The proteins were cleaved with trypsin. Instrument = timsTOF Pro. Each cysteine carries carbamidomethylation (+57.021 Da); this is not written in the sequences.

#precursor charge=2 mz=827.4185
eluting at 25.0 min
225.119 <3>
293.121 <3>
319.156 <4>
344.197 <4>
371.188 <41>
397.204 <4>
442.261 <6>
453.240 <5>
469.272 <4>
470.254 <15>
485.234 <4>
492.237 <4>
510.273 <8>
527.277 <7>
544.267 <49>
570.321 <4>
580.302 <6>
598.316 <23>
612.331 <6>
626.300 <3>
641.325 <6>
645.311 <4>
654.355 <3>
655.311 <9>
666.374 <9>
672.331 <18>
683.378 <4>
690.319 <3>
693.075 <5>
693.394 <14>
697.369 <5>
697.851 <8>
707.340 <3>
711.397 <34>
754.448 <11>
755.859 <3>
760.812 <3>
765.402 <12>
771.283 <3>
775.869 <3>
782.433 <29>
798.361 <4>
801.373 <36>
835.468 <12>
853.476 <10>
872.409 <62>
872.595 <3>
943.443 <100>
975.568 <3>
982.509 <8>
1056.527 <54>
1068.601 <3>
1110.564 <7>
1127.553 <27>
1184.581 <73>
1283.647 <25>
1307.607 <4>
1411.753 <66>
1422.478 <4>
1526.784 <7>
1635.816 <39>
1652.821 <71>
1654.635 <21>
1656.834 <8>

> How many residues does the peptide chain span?
Its length is 16 residues.

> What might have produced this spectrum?
ELQVGALAAEQPQGDK, probability 0.99

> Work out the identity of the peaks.
319.156 → y3
544.267 → y5
672.331 → y6
801.373 → y7
872.409 → y8
943.443 → y9
1056.527 → y10
1127.553 → y11
1184.581 → y12
1283.647 → y13
371.188 → b3
470.254 → b4
527.277 → b5
598.316 → b6
711.397 → b7
782.433 → b8
853.476 → b9
982.509 → b10
1110.564 → b11
655.311 → y6-NH3
697.369 → y14-H2O 2+
697.851 → y14-NH3 2+
225.119 → b2-H2O
453.240 → b4-NH3
580.302 → b6-H2O
693.394 → b7-H2O
765.402 → b8-NH3
835.468 → b9-H2O
442.261 → a4
570.321 → a6

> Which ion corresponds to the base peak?
m/z 943.443 is labelled y9, which refers to the last 9 residues (AAEQPQGDK), charge 1+.

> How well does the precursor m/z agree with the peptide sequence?
The calculated m/z comes out at 827.4258, for an error of -8.8 ppm.

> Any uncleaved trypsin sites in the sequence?
None.

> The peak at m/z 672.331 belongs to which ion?
Ion: y6. m/z: 672.331. Corresponds to the last 6 residues (QPQGDK), charge 1+.